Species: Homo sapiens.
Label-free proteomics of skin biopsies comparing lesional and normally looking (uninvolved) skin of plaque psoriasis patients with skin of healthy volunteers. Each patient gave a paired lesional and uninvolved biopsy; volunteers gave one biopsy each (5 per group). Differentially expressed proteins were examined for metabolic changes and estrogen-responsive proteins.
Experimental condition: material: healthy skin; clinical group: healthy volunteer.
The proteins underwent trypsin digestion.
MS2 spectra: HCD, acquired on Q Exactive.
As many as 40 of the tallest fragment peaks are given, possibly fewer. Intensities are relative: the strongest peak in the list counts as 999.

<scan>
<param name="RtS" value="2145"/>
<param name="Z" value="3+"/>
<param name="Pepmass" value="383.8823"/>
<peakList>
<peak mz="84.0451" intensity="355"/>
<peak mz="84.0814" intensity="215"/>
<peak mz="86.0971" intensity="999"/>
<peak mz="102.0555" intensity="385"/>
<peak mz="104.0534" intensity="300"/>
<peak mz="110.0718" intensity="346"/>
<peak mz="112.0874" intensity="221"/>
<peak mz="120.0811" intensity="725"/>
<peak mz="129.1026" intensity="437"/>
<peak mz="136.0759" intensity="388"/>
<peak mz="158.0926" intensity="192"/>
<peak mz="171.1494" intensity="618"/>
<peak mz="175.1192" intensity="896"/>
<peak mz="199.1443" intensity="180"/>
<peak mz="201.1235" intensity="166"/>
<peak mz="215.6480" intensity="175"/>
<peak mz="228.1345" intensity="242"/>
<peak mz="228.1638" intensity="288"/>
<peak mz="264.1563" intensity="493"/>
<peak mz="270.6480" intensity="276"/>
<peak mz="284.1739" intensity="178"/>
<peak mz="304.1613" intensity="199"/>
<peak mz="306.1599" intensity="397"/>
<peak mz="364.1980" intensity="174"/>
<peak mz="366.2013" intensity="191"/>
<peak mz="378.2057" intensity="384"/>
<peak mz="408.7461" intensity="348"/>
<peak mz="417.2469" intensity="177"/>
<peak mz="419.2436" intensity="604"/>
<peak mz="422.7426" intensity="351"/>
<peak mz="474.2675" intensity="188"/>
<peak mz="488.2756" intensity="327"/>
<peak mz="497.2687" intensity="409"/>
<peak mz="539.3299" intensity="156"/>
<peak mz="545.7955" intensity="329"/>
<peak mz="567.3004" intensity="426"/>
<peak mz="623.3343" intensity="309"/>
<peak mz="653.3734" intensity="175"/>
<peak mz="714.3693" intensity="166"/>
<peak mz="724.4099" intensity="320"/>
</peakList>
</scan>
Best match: RVRN[Deamidated]GFLMR (98%)
Calculated monoisotopic mass: 1148.6237 Da
Cleavages seen: 5 of 8
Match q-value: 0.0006
Protein: Collagen alpha-3(VI) chain (COL6A3, P12111)
Residues: 2501-2509
Neutral mass: 1148.625 Da
Residues whose order the peaks leave open: V2-N4, G5-F6
What each peak is:
86.0971,imm. L/I
104.0534,imm. M
112.0874,imm. R-17
120.0811,b2-17(2+)
158.0926,y1-17
175.1192,y1
264.1563,b4(2+)
306.1599,y2
366.2013,b6(2+)
378.2057,prec-17(3+)
419.2436,y3
422.7426,b7(2+)
497.2687,y8(2+)
567.3004,b5-17
623.3343,y5
714.3693,b6-17